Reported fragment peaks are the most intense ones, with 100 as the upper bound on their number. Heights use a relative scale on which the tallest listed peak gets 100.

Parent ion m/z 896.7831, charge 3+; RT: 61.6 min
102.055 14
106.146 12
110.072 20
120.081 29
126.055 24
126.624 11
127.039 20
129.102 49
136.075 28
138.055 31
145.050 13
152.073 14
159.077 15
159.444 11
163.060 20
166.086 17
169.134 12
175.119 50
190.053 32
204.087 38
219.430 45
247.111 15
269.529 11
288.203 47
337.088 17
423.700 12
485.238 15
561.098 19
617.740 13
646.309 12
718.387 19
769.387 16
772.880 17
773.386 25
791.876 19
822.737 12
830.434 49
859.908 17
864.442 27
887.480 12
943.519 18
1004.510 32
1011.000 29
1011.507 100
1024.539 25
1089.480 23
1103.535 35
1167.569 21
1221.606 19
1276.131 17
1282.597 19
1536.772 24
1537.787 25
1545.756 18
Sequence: LLRGYDQSAYDGKDYIALNEDLR
Probability correct: 99%
Close rivals: none
Modifications: none | Formula: C118H182N32O40 | Error: +3.1 ppm | Explained intensity: 27% | Bond coverage: 11 of 22 | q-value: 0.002 | From protein: HLA class I histocompatibility antigen, C alpha chain (HLA-C, P10321) | Protein positions: 133-155 | Measured neutral mass: 2687.327 Da | Residues whose order the peaks leave open: L1-D6, Q7-A9, G12-K13, A17-L18, N19-D21
Peaks accounted for:
ion	m/z
imm. E	102.055
imm. Y	136.075
y1	175.119
y2	288.203
y5	646.309
b6	718.387
b14^2+	791.876
y7	830.434
y8	943.519
b9	1004.510
b10	1167.569
y10	1221.606
b11	1282.597

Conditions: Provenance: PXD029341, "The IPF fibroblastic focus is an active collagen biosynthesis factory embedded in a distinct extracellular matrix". Sampled organism(s): Homo sapiens. Experimental condition: material: lung tissue, laser capture microdissected; clinical group: non-fibrotic control. The peptides result from digestion with trypsin. The instrument in this experiment was Q Exactive HF; ions were fragmented by HCD.